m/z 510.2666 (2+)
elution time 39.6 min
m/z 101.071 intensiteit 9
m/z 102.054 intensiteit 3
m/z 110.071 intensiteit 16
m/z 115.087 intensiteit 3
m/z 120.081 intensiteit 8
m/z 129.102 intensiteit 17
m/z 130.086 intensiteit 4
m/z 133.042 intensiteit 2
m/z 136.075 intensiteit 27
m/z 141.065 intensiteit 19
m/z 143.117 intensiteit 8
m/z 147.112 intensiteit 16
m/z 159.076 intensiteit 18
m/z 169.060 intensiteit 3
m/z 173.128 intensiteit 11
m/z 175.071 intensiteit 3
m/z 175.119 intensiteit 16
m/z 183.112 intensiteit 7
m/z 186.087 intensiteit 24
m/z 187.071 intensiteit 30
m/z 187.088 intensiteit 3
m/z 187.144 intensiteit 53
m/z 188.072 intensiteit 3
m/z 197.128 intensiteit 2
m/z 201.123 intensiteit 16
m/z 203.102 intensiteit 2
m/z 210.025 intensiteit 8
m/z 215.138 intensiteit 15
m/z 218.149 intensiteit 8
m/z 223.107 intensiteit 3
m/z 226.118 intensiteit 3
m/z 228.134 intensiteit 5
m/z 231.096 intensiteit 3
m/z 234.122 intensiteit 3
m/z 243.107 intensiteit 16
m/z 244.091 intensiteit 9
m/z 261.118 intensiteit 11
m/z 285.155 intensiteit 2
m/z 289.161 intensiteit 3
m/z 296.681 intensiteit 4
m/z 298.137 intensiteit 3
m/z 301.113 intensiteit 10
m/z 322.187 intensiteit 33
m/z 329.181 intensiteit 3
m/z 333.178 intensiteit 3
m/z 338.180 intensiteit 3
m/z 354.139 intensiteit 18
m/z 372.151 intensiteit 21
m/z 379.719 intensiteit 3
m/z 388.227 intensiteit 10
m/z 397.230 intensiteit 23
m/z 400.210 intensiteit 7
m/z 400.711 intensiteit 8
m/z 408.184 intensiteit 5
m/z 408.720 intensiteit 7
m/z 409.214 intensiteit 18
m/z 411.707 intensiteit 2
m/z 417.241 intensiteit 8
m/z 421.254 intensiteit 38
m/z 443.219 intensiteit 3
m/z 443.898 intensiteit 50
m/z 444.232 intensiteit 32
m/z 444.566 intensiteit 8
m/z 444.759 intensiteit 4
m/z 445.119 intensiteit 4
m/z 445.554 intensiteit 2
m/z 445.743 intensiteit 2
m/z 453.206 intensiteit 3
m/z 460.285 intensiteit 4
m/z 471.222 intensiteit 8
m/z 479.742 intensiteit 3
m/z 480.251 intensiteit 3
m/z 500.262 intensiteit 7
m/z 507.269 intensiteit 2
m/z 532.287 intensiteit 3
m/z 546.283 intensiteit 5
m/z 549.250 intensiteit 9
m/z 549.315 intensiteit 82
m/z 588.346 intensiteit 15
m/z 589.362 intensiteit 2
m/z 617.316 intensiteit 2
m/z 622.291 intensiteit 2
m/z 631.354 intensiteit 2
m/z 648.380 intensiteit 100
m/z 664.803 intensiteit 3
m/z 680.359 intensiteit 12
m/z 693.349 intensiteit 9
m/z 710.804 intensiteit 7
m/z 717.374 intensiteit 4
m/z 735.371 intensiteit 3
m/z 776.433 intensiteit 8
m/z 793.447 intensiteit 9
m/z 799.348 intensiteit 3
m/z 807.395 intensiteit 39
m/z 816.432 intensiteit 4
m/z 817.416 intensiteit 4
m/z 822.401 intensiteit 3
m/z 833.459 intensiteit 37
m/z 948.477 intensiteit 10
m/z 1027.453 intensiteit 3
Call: ADGQVQVFR
Confidence: near certain, 99%
Formula: C44H70N14O14
Precursor error: -0.9 ppm
Intensity explained: 44%
Cleavages seen: 8 of 8
Organism: Homo sapiens
Measured neutral mass: 1018.519 Da
Explained peaks: 175.119: y_1+, 322.187: y_2+, 421.254: y_3+, 549.315: y_4+, 648.380: y_5+, 776.433: y_6+, 833.459: y_7+, 948.477: y_8+, 187.071: b_2+, 244.091: b_3+, 372.151: b_4+, 471.222: b_5+, 532.287: y_4-NH3+, 631.354: y_5-NH3+, 816.432: y_7-NH3+, 408.720: y_7-NH3++, 169.060: b_2-H2O+, 354.139: b_4-H2O+, 453.206: b_5-H2O+, 159.076: a_2+, 186.087: GQ internal, 228.134: QV internal, 285.155: GQV internal, 301.113: DGQ internal, 101.071: immonium Q, 120.081: immonium F, 187.088: GQ internal iso1

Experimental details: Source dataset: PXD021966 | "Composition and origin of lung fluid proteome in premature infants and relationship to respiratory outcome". In terms of species, the sample is from Homo sapiens. Sample conditions: material: tracheal aspirate; clinical group: intubated premature infant with lung injury. Digestion enzyme: trypsin. Measured on Q Exactive (HCD).